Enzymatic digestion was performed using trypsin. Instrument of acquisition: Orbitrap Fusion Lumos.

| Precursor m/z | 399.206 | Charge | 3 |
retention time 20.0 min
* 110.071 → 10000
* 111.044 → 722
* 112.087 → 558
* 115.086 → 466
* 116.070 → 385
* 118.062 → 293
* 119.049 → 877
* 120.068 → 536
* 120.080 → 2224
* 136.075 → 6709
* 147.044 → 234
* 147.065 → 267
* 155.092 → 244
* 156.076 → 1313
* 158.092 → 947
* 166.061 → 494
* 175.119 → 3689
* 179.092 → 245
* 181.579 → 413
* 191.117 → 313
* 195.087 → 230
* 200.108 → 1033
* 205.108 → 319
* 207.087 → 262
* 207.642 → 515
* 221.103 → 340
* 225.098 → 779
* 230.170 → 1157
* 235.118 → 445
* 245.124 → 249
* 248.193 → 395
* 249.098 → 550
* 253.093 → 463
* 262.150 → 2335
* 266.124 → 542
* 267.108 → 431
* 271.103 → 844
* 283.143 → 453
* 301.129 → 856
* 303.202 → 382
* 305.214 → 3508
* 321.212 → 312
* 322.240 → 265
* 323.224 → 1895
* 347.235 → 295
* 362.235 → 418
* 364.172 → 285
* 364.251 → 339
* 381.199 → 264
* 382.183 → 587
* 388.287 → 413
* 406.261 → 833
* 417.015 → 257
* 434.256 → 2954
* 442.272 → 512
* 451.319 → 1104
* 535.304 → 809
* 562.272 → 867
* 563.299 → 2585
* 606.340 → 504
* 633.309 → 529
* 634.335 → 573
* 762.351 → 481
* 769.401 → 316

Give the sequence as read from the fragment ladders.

Since the precursor at m/z 399.206 has charge 3+, its neutral mass is 1194.596 Da.

y ladder as read from the C-terminus, with water plus a proton (19.018) as the base:
y1 175.119: +156.101 = R
y2 262.150: +87.031 = S
y4 562.272: +300.122 = perhaps H + Y, or N + W (order unknown)
y5 633.309: +71.037 = A
y6 762.351: +129.042 = E
MH+ - last y ion: 433.25 = E with the terminal +304.21

We read the b series from the N-terminus, starting from a proton (1.007):
b1 434.256: +433.249 = E with the terminal +304.21
b2 563.299: +129.043 = E
b3 634.335: +71.036 = A

These steps get as far as (+304.21)-EEA[gap 300.122]SR, leaving the gaps open.

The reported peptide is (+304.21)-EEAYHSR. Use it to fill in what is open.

YH accounts for the 300.122 gap (calc. 300.122).
Total: 1194.595 Da calculated, 1194.596 Da from the precursor.

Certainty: confident, 99%
Identified fragments: y1 +R at 175.119, y2 +S at 262.150, y3^2+ +H at 200.108, y4 +Y at 562.272, y5 +A at 633.309, y6 +E at 762.351, b1 +(+304.21)-E at 434.256, b2 +E at 563.299, b3 +A at 634.335, y1-NH3 at 158.092, y2-NH3 at 245.124, y3-H2O at 381.199, y3-NH3 at 382.183, a1 at 406.261, a2 at 535.304, a3 at 606.340, internal-HS-H2O at 207.087, internal-HS at 225.098, internal-YH at 301.129, imm H at 110.071, imm R-NH3 at 112.087, imm Y at 136.075, intact tag at 305.214